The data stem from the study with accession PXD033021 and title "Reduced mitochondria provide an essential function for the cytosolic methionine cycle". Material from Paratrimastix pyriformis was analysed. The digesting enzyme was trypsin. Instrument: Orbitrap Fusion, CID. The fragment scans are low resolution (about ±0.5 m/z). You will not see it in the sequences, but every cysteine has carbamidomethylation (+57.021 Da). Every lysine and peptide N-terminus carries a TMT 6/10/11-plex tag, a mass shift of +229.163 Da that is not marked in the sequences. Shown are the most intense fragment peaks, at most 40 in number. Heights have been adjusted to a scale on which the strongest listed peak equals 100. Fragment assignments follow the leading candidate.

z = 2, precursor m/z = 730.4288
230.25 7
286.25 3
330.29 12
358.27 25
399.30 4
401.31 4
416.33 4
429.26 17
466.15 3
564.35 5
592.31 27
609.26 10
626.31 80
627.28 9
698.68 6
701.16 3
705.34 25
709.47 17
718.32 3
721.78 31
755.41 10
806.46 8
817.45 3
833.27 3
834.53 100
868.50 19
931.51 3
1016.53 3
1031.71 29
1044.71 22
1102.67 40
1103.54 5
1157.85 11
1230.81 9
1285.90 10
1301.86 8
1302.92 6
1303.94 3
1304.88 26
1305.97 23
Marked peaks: y3 +LQR = 416.33; y5 +PI = 626.31; y6 +E = 755.41; y7 +L = 868.50; y8 +Y = 1031.71; y9 +A = 1102.67; b1 +Q = 358.27; b2 +A = 429.26; b3 +Y = 592.31; b4 +L = 705.34; b5 +E = 834.53; b6 +P = 931.51; b7 +I = 1044.71; b8 +L = 1157.85; b9 +Q = 1285.90; y2-NH3 = 286.25; y3-NH3 = 399.30; b5-NH3 = 817.45; a1 = 330.29; a2 = 401.31; a3 = 564.35; a5 = 806.46; a7 = 1016.53; p-H2O 2+ = 721.78; y5 iso1 = 627.28; y9 iso1 = 1103.54
What it could be: {"QAYLEPILQR": "99%"}
Mods: only the fixed ones
Chemical formula: C64[13C]4H111N16[15N]O18
Monoisotopic mass: 1458.8398 Da
Explained intensity: 80%
Backbone bonds with an ion: 9 of 9
Species: Paratrimastix pyriformis
Residues the ladder does not order: none